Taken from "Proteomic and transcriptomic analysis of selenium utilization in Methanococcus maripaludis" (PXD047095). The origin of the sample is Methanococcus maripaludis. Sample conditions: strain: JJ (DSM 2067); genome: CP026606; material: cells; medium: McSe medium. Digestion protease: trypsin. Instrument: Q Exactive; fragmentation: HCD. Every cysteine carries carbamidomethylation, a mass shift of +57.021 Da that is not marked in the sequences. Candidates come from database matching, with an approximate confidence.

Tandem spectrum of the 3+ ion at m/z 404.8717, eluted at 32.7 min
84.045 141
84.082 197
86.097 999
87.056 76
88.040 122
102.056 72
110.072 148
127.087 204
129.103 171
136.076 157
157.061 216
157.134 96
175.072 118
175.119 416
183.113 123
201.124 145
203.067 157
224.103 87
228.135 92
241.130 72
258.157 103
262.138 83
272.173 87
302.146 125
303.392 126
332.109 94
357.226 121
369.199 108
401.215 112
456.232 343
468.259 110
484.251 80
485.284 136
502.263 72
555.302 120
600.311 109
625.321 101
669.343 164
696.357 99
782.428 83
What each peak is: {"E-H2O immonium": 84.05, "L/I immonium": 86.10, "N immonium": 87.06, "D immonium": 88.04, "E immonium": 102.06, "H immonium": 110.07, "a2+": 175.07, "y1+": 175.12, "b2+": 203.07, "int(LN)": 228.14, "b3+": 332.11, "y3+": 369.20, "y4+": 456.23, "y5+": 555.30, "y6+": 669.34, "y7+": 782.43}
Candidate sequences:
1) SDEVLNVSGHR (very strong)
Modified residues: none; Molecular formula: C49H81N17O19; Theoretical neutral mass: 1211.5895 Da; Precursor mass error: +3.1 ppm; Bonds covered: 8 of 10; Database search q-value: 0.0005; Measured neutral mass: 1211.593 Da; Order not fixed by the main ion series: S1-D2, G9-H10